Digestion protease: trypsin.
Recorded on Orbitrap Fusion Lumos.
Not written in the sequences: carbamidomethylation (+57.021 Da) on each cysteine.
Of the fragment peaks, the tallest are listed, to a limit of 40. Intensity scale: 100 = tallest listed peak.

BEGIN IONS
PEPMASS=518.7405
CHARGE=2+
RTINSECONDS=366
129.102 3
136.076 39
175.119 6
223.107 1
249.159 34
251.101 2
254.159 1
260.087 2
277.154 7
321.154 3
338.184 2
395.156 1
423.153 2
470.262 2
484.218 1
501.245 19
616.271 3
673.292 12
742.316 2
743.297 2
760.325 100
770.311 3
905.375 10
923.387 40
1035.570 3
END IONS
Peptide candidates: {"IYSGDYYR": "favoured", "LYSGDYYR": "outside chance"}
Annotation under the best match: 760.325 -> y6 | 923.387 -> y7 | 136.076 -> imm Y | 249.159 -> a2 | 501.245 -> y3 | 673.292 -> y5 | 905.375 -> y7-H2O | 277.154 -> b2 | 175.119 -> y1 | 616.271 -> y4 | 321.154 -> y2-NH3 | 423.153 -> int(YSGD) | 742.316 -> y6-H2O | 251.101 -> int(YS) | 260.087 -> int(SGD) | 743.297 -> y6-NH3 | 338.184 -> y2 | 223.107 -> int(YS-CO) | 484.218 -> y3-NH3